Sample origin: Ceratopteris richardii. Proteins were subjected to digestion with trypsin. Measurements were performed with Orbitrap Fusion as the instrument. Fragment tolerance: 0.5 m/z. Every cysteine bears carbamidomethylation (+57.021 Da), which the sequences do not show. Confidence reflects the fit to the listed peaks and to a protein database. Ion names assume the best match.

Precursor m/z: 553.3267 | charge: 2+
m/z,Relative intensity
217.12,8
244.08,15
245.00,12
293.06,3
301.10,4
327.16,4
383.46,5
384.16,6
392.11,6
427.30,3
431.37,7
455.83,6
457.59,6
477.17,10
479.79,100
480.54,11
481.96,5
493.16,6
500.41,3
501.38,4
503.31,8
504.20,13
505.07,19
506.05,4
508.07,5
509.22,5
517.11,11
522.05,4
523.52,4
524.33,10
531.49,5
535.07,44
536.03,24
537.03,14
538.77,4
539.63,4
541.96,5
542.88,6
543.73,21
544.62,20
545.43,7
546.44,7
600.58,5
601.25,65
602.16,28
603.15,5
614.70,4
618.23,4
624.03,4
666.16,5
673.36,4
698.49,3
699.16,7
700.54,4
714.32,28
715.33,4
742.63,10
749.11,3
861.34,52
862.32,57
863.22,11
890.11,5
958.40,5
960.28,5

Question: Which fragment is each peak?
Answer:
  244.08 y(2)
  245.00 b(2)
  301.10 y(5)^2
  392.11 b(3)
  477.17 a(4)
  479.79 y(8)^2
  504.20 y(4)
  505.07 b(4)
  506.05 b(4)+i
  601.25 y(5)
  714.32 y(6)
  715.33 y(6)+i
  861.34 y(7)
  862.32 b(7)
  863.22 b(7)+i
  958.40 y(8)

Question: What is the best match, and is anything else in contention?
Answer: FPFLPFIPK [almost certain, 99%]

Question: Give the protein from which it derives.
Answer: Lipocalin/cytosolic fatty-acid binding domain-containing protein (KP509_12G059300, A0A8T2TM79), residues 212 to 220.